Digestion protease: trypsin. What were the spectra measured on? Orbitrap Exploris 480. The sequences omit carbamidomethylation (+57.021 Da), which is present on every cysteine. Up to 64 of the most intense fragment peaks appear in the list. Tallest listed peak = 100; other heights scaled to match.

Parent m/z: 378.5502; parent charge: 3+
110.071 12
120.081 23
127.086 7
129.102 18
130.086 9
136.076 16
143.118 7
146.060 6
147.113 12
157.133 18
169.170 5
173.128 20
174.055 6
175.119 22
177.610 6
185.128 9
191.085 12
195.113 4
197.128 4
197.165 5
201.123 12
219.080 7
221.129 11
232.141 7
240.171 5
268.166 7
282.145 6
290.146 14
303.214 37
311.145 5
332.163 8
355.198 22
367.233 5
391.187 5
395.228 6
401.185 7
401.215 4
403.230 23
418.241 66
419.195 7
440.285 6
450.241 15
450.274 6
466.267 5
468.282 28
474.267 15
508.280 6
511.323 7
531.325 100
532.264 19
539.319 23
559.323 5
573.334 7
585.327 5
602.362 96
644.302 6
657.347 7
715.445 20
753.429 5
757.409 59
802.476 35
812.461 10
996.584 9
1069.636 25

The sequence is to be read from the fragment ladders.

Precursor m/z 378.5502, charge 3+, neutral mass 1132.629 Da.

The y series is read from the C-terminus and starts from water plus a proton (19.018):
y1 147.113: +128.095 = K
y2 303.214: +156.101 = R
y3 418.241: +115.027 = D
y4 531.325: +113.084 = L/I
y5 602.362: +71.037 = A
y6 715.445: +113.083 = L/I
y7 802.476: +87.031 = S
How far from the last y ion to MH+? 331.16 = an unresolved gap

Starting from a proton (1.007), the b series reads from the N-terminus:
b2 219.080: +218.073 = maybe A + M(+15.99), or M + S; order not shown
b3 332.163: +113.083 = L/I
b4 419.195: +87.032 = S

These singly charged ions give only part of the sequence: [218.073]LSLALDRK. L is written for L/I.

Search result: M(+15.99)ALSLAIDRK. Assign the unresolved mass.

- M(+15.99)A: calculated 218.073, observed 218.073
The peptide's calculated mass is 1132.627 Da.

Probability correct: 99%
Explained peaks: 129.102 -> y1-H2O | 130.086 -> y1-NH3 | 147.113 -> y1 | 157.133 -> int(AL-CO) | 173.128 -> int(LS-CO) | 185.128 -> int(AL) | 191.085 -> a2 | 201.123 -> int(LS) | 219.080 -> b2 | 268.166 -> y7+++ | 303.214 -> y2 | 332.163 -> b3 | 355.198 -> b4-CH4SO | 401.185 -> b4-H2O | 401.215 -> y3-NH3 | 418.241 -> y3 | 419.195 -> b4 | 468.282 -> b5-CH4SO | 531.325 -> y4 | 539.319 -> b6-CH4SO | 602.362 -> y5 | 715.445 -> y6 | 802.476 -> y7